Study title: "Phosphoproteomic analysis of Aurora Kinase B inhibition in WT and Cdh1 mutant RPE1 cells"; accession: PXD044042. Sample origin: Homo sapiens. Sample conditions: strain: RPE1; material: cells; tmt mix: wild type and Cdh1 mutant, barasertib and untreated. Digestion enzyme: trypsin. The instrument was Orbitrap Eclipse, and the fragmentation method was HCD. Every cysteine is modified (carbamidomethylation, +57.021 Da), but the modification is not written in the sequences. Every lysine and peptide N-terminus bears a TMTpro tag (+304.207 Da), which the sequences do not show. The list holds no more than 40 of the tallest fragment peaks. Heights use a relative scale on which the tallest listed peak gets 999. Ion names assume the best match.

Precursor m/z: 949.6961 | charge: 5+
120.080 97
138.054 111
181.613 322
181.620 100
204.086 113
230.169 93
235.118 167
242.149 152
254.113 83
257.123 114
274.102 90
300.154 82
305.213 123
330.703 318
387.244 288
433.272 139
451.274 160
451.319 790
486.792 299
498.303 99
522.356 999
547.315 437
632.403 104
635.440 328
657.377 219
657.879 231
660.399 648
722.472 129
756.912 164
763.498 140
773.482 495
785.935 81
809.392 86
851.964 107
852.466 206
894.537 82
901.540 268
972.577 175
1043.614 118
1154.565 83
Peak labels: 451.319 -> y1, 522.356 -> y2, 635.440 -> y3, 763.498 -> y4, 894.537 -> y5, 851.964 -> y12^2, 433.272 -> b1, 547.315 -> b2, 660.399 -> b3, 773.482 -> b4, 901.540 -> b5, 972.577 -> b6, 1043.614 -> b7, 632.403 -> a3, 235.118 -> int PH, 242.149 -> int LQ, 257.123 -> int QQ, 274.102 -> int SGE, 300.154 -> int GEL, 120.080 -> imm(F), 305.213 -> whole tag, 852.466 -> y12^2+i
Best candidate: QNLLQAAGNVGQASGELLQQIGESDTDPHFQDALMQLAK
Probability correct: 90%
Mods: only the fixed ones
Calculated mass: 4743.4423 Da
Mass error: +0.4 ppm
Backbone bonds with an ion: 13 of 38
Protein: Talin-1 (TLN1, Q9Y490)
Stretches of unproven order: G8-D27, P28-L34